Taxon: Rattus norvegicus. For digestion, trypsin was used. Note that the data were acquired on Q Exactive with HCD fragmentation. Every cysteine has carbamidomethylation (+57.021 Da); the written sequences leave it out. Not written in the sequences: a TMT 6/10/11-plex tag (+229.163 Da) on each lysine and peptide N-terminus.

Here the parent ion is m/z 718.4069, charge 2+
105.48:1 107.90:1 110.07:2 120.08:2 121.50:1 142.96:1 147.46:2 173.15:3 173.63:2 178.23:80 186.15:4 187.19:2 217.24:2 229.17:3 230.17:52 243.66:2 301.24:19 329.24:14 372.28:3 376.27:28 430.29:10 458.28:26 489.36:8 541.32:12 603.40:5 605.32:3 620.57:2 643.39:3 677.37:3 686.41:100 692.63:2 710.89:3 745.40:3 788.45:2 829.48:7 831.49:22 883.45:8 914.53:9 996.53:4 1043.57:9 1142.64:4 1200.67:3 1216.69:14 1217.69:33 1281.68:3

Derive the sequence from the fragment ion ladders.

Neutral precursor mass: 1434.799 Da, from m/z 718.4069 at charge 2+.

In the y series, reading runs from the C-terminus and begins at water plus a proton (19.018):
y1 376.27: +357.25 = K(+229.16)
y2 489.36: +113.09 = L/I
y3 603.40: +114.04 = N
y5 831.49: +228.09 = a gap consistent with M + P, or N + N
The whole peptide (MH+) lies 604.32 above the last y ion, matching unidentified residues

b ladder from the N-terminus, baseline proton = 1.007:
b1 329.24: +328.23 = V with the terminal +229.16
b2 458.28: +129.04 = E
b3 605.32: +147.04 = M(+15.99)

Partial sequence: VEM(+15.99)[228.09 Da]NLK. L = Leu or Ile.

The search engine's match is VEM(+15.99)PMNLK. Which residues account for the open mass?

PM weighs 228.093, for the gap of 228.09.
Peptide mass: 1434.798 Da (calculated).

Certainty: very high
Labelled peaks:
  230.17 intact tag
  301.24 a1
  329.24 b1
  376.27 y1
  430.29 a2
  458.28 b2
  489.36 y2
  541.32 b3-CH4SO
  603.40 y3
  605.32 b3
  686.41 precursor-CH4SO 2+
  831.49 y5
  883.45 b6-CH4SO
  914.53 y6-CH4SO
  996.53 b7-CH4SO
  1043.57 y7-CH4SO